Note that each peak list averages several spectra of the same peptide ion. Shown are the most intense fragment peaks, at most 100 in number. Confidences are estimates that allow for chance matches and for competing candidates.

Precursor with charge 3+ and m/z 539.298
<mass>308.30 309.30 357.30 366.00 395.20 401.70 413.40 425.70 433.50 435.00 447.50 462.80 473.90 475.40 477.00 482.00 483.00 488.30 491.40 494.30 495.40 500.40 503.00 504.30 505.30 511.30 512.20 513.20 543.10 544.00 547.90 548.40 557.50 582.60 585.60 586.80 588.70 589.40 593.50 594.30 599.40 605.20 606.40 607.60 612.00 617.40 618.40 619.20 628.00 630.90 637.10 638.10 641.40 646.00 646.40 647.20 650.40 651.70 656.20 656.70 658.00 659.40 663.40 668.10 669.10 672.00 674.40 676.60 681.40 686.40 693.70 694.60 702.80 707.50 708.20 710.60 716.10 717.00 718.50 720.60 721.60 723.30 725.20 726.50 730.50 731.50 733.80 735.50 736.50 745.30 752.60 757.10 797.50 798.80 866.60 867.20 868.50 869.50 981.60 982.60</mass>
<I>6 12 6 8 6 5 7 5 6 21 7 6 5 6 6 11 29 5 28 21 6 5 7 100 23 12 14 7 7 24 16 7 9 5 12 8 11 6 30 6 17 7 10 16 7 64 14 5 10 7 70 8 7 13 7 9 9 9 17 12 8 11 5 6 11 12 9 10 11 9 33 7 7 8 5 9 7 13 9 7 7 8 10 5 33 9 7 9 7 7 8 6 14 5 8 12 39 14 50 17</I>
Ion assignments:
504.30: y4+
617.40: y5+
730.50: y6+
544.00: y9++
593.50: y10++
637.10: y11++
693.70: y12++
686.40: b6+
585.60: b11++
599.40: y5-H2O+
868.50: b8-H2O+
981.60: b9-H2O+
505.30: y4+ isotope
618.40: y5+ isotope
731.50: y6+ isotope
869.50: b8-H2O+ isotope
982.60: b9-H2O+ isotope
Shortlist:
- ETISVREALLGNWK - 99%
PTMs: none
Intensity explained: 42%
Cleavages seen: 9 of 13
Protein: DnaJ-related protein spj1 (spj1, O94625)
Protein positions: 283-296
Order not fixed by the main ion series: E1-T2, E7-A8, N12-K14

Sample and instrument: Derived from Schizosaccharomyces pombe. Peptide fragmentation: CID. Fragment m/z values are accurate only to about 0.5.